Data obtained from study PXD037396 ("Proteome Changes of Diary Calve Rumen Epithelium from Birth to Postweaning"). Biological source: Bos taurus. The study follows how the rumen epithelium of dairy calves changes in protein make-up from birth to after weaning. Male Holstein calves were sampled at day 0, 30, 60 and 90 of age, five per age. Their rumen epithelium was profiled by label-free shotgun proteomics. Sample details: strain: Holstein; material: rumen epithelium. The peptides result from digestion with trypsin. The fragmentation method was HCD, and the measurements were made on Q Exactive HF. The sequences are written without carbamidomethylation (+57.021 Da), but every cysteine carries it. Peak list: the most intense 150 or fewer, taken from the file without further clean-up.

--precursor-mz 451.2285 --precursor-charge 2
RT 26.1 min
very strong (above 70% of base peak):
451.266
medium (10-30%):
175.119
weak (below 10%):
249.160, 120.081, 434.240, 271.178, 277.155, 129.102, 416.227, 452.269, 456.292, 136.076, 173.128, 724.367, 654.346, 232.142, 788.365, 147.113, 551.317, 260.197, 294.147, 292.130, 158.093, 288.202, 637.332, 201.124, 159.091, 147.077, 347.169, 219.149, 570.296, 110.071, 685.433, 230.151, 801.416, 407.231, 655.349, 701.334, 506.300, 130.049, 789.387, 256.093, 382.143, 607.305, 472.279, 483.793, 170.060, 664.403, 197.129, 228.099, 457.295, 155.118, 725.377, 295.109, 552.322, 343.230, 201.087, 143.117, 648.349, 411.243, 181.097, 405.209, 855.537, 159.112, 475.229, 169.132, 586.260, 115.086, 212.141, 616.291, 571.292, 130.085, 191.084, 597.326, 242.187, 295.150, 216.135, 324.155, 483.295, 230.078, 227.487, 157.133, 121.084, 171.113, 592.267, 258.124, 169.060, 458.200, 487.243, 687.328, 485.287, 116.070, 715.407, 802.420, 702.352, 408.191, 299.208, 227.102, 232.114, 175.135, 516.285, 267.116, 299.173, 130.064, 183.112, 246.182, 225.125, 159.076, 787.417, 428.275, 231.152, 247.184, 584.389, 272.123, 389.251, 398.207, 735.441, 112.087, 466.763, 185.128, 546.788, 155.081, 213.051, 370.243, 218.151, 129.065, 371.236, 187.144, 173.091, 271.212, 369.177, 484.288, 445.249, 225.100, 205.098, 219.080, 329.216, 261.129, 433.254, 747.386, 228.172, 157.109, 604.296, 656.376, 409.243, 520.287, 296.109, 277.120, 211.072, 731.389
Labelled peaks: y1-H2O = 129.102; y1-NH3 = 130.085; Imm-Y = 136.076; y1 = 147.113; a2 = 173.128; b2-H2O = 183.112; b2 = 201.124; y2-CH4SO = 230.151; y2-CH4SO isotope = 231.152; y2-NH3 = 277.120; y2 = 294.147; y2 isotope = 295.150; y3 = 407.231; y4-CH4SO = 506.300; y4 = 570.296; y5-CH4SO = 637.332; y5 = 701.334; y6-CH4SO = 724.367; y6-CH4SO isotope = 725.377; y6 = 788.365
Candidate: LSMYLM[Oxidation]K (highly likely, 90%)
Elemental formula: C40H68N8O11S2
Mass error: -2.7 ppm
Share of listed intensity explained: 12%
Precursor neutral mass: 900.442 Da